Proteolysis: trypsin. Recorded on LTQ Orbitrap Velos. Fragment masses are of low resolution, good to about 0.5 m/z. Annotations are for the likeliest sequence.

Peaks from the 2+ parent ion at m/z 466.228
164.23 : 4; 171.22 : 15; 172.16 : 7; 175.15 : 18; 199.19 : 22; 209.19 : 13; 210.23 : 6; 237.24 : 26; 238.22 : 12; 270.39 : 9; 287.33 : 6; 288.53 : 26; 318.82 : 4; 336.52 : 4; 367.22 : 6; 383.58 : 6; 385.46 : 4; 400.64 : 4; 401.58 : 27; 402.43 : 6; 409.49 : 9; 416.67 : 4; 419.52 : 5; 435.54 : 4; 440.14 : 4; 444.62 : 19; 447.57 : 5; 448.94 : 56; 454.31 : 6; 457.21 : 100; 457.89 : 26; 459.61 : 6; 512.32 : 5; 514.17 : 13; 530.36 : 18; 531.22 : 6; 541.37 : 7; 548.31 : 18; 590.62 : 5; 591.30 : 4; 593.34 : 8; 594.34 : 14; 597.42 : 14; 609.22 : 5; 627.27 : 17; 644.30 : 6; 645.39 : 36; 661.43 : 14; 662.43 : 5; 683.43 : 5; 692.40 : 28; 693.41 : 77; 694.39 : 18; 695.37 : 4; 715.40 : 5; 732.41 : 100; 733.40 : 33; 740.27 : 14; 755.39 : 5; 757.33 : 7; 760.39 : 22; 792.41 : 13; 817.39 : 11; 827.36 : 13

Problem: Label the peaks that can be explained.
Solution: 175.15 is y1 +R | 530.36 is y4 +EII | 645.39 is y5 +D | 760.39 is y6 +D | 817.39 is y7 +G | 409.49 is y7(2+) | 531.22 is b5 | 644.30 is b6 +I | 757.33 is b7 +I | 512.32 is y4-H2O | 514.17 is b5-NH3 | 627.27 is b6-NH3 | 740.27 is b7-NH3 | 457.21 is precursor-H2O(2+)

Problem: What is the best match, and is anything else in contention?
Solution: NGDDEIIR (secure, 99%)

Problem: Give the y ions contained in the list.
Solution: y1, y4, y5, y6 and y7.